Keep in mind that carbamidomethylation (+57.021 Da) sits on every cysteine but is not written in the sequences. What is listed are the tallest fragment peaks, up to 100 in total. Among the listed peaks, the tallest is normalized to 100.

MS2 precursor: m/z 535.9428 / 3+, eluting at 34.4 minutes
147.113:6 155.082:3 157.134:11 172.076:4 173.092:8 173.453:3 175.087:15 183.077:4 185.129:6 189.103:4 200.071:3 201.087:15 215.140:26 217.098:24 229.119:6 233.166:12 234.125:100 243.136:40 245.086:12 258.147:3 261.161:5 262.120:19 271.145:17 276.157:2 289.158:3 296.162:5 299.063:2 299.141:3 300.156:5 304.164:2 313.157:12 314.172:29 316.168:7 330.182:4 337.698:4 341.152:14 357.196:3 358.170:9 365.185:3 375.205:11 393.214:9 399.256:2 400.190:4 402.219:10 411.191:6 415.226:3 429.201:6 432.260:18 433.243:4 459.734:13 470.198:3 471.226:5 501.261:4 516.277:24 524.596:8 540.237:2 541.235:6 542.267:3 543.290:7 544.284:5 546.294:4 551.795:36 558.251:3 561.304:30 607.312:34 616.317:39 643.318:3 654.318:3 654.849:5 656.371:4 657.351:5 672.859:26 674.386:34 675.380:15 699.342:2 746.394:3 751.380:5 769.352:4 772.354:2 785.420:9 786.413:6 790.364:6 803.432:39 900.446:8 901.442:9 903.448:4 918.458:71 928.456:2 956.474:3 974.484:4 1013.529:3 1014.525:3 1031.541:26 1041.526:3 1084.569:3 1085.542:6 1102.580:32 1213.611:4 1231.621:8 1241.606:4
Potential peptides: {"NFLEALDELEREK": "near certain, 99%"}
PTMs: none
Error: +1.2 ppm
Measured neutral mass: 1604.807 Da
Stretches of unproven order: none
Ions assigned:
147.113: y1
157.134: internal AL-CO
173.092: internal EA-CO
183.077: internal EA-H2O
185.129: internal AL
201.087: internal EA
215.140: internal LE-CO
229.119: internal LD
233.166: internal FL-CO
234.125: a2
243.136: internal LE
258.147: y2-H2O
261.161: internal FL
262.120: b2
276.157: y2
296.162: internal LEA-H2O
300.156: internal ALD
314.172: internal LEA
337.698: y5²⁺
357.196: b3-H2O
375.205: b3
393.214: y6-H2O²⁺
402.219: y6²⁺
429.201: internal EALD
432.260: y3
459.734: y7²⁺
516.277: y8²⁺
543.290: y4-H2O
551.795: y9²⁺
561.304: y4
607.312: y10-H2O²⁺
616.317: y10²⁺
656.371: y5-H2O
672.859: y11²⁺
674.386: y5
746.394: y12²⁺
785.420: y6-H2O
803.432: y6
900.446: y7-H2O
901.442: y7-H2O M+1
918.458: y7
1013.529: y8-H2O
1014.525: y8-NH3
1031.541: y8
1084.569: y9-H2O
1102.580: y9
1213.611: y10-H2O
1231.621: y10

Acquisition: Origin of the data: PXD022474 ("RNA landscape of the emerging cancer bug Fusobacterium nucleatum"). The sample was obtained from Fusobacterium nucleatum subsp. nucleatum ATCC 23726. Sample conditions: strain: ATCC 23726. Peptides were generated by digestion with trypsin. Instrument and fragmentation method: Orbitrap Fusion, HCD.